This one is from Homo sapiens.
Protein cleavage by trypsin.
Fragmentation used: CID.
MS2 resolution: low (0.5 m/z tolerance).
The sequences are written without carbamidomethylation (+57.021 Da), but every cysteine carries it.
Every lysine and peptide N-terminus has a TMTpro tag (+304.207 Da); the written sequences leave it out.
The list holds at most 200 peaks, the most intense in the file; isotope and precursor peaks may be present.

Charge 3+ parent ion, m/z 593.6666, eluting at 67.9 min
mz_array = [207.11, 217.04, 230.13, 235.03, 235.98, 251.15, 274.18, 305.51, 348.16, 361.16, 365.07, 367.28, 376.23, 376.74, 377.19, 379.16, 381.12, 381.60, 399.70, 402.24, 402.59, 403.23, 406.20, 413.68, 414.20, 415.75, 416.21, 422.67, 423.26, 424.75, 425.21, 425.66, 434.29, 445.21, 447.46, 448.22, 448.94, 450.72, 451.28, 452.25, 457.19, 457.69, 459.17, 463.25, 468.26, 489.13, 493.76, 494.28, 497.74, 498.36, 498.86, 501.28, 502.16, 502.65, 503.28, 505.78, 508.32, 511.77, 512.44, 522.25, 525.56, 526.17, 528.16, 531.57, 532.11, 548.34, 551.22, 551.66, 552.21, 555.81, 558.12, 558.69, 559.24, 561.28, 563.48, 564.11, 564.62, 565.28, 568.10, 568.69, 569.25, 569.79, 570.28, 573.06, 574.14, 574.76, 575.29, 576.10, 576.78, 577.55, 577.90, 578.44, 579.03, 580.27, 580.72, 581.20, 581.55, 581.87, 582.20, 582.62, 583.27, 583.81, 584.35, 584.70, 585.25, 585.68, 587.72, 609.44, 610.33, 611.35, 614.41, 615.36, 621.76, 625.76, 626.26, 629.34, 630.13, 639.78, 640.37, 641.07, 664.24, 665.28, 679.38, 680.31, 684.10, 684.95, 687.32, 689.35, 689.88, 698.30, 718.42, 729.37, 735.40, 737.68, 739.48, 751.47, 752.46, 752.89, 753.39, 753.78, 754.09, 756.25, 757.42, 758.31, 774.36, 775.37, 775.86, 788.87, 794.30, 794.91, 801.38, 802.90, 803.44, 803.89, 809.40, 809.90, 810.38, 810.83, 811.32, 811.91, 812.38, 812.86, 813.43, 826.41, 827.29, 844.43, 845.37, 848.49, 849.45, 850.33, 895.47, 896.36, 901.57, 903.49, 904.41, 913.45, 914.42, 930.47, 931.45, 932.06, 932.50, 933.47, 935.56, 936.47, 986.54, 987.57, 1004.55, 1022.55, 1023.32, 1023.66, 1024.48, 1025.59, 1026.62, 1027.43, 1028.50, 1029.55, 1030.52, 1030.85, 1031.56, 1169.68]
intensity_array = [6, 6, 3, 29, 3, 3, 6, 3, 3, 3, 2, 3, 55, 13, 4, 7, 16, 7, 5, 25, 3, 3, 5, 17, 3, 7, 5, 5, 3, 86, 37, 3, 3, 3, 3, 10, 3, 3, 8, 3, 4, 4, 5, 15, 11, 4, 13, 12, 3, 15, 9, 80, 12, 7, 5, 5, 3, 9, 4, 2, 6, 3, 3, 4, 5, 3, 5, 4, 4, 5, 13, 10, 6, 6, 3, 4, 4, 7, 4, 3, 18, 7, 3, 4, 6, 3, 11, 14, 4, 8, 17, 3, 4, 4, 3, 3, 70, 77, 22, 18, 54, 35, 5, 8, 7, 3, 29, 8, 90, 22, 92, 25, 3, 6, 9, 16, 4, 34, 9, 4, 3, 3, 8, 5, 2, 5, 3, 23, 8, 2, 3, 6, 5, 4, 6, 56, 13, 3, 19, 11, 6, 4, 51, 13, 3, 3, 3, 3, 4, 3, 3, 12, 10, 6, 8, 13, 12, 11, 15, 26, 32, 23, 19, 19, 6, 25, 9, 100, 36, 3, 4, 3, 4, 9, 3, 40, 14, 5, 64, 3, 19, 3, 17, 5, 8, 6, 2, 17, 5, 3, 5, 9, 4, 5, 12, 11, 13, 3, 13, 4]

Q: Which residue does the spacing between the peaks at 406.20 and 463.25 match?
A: Gap: 57.05 | Match: glycine (G) | Residue mass: 57.02

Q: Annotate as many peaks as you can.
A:
| m/z | ion |
|---|---|
| 274.18 | y2 |
| 402.24 | y3 |
| 501.28 | y4 |
| 614.41 | y5 |
| 751.47 | y6 |
| 376.23 | y6^2+ |
| 848.49 | y7 |
| 424.75 | y7^2+ |
| 935.56 | y8 |
| 468.26 | y8^2+ |
| 1022.55 | y9 |
| 511.77 | y9^2+ |
| 1169.68 | y10 |
| 406.20 | b1 |
| 463.25 | b2 |
| 610.33 | b3 |
| 757.42 | b4 |
| 844.43 | b5 |
| 931.45 | b6 |
| 1028.50 | b7 |
| 583.27 | b8^2+ |
| 639.78 | b9^2+ |
| 689.35 | b10^2+ |
| 753.39 | b11^2+ |
| 802.90 | b12^2+ |
| 826.41 | b5-18 |
| 913.45 | b6-18 |
| 587.72 | precursor-18^3+ |
| 502.16 | y4 isotope |
| 611.35 | b3 isotope |
| 615.36 | y5 isotope |
| 752.46 | y6 isotope |
| 758.31 | b4 isotope |
| 827.29 | b5-18 isotope |
| 845.37 | b5 isotope |
| 849.45 | y7 isotope |
| 914.42 | b6-18 isotope |
| 936.47 | y8 isotope |

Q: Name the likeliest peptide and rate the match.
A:
1. TGFFSSPHLVQVR [very strong]

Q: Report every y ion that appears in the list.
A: y2, y3, y4, y5, y6, y7, y8, y9 and y10.

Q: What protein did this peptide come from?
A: Folylpolyglutamate synthase, mitochondrial (FPGS, Q05932), residues 125 to 137.

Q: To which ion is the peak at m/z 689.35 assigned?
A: m/z 689.35 = b10^2+; the first 10 residues (TGFFSSPHLV), charge 2+.

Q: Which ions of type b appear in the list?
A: b1, b2, b3, b4, b5, b6, b7, b8, b9, b10, b11 and b12.